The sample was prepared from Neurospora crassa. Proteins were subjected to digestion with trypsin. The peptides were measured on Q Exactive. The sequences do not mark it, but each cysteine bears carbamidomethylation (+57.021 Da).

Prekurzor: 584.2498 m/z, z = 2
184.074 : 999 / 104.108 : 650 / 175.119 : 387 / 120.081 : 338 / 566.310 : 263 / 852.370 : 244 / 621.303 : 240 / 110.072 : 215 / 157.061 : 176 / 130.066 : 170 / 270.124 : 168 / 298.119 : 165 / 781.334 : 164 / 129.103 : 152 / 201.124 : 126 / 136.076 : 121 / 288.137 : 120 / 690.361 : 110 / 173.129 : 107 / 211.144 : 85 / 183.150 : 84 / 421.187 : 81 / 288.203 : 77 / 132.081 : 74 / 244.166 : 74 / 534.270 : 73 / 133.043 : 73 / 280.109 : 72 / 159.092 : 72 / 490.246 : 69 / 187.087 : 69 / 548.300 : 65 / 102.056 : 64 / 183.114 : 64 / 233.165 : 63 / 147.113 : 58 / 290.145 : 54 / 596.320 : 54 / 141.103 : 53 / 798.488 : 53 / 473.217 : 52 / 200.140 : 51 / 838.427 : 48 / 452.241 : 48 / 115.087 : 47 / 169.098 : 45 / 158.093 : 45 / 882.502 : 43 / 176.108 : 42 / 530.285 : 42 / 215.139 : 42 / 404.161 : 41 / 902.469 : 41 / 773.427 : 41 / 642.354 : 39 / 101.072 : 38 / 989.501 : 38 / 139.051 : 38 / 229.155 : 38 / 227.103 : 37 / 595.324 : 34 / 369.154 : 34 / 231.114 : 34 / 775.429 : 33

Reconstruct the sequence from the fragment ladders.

Precursor m/z = 584.2498, charge = 2+, neutral mass = 1166.485 Da.

Reading the y ions from the C-terminus, with water plus a proton (19.018) as the start:
y1 175.119: +156.101 = R
y2 290.145: +115.026 = D
y3 421.187: +131.042 = M
y4 534.270: +113.083 = L/I
y5 621.303: +87.033 = S
y6 781.334: +160.031 = C(+57.02)
y7 852.370: +71.036 = A
MH+ minus the last y ion: 315.12 = a gap consistent with E + W

Together the steps give {315.12}ACSLMDR, with each open stretch written as its mass. L = Leu or Ile.

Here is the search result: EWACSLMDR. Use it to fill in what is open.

315.12 Da is EW, whose residues add up to 315.122.
The whole peptide comes to 1166.485 Da, against 1166.485 measured.

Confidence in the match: almost certain
Fragment assignments: [(175.119, "y(1)"), (290.145, "y(2)"), (421.187, "y(3)"), (534.270, "y(4)"), (621.303, "y(5)"), (781.334, "y(6)"), (852.370, "y(7)"), (158.093, "y(1)-NH3"), (404.161, "y(3)-NH3"), (298.119, "b(2)-H2O"), (369.154, "b(3)-H2O"), (102.056, "a(1)"), (288.137, "a(2)"), (133.043, "imm C(cam)"), (159.092, "imm W")]